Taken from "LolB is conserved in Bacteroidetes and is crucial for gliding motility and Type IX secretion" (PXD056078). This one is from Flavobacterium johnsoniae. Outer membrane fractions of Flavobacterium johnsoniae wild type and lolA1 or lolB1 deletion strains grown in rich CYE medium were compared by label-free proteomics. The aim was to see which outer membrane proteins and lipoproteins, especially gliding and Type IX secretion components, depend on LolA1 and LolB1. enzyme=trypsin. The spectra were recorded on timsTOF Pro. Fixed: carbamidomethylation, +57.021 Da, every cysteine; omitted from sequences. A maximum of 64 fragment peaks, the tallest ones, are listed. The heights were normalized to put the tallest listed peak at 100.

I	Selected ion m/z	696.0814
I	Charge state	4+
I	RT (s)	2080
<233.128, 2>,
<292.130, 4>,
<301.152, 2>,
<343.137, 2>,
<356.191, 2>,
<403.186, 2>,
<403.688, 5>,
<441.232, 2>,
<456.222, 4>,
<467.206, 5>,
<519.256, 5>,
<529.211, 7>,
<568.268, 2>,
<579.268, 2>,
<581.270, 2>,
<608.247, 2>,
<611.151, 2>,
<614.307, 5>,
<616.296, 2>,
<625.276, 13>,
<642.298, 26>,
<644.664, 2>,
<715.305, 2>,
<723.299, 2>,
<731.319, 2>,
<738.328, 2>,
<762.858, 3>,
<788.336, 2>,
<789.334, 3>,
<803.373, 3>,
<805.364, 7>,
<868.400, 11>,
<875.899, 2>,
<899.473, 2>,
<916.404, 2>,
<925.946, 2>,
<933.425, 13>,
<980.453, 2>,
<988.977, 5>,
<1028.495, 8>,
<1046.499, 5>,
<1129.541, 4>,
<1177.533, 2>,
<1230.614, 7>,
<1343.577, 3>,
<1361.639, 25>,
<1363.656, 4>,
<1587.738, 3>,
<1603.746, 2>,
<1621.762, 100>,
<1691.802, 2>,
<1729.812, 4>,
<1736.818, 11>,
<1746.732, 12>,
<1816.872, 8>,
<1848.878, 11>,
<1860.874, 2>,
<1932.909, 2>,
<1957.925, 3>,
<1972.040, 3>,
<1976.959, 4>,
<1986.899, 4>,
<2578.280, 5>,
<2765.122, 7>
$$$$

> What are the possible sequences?
WNNNIYQLNPYMTTEANHNTSKK
How sure: secure, 99%
Lower-ranked matches: n/a

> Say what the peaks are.
1621.762 y14 | 642.298 b5 | 1361.639 y12 | 625.276 b5-17 | 933.425 b7 | 1848.878 y16 | 868.400 y15(2+) | 1028.495 y9 | 805.364 b6 | 529.211 b4 | 1230.614 y11 | 988.977 y17(2+) | 614.307 a5 | 1046.499 b8 | 519.256 internal NIYQ | 1976.959 y17 | 456.222 internal NNNI | 1129.541 y10 | 292.130 internal YQ | 762.858 y13(2+) | 723.299 internal PYMTTE | 343.137 internal NNN | 916.404 b7-17 | 1603.746 y14-18 | 579.268 y15(3+) | 980.453 y17-17(2+) | 899.473 y8 | 441.232 y8-18(2+) | 788.336 b6-17 | 356.191 internal QLN

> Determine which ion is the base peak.
Peak m/z 1621.762 -> y14: the last 14 residues (PYMTTEANHNTSKK), charge 1+.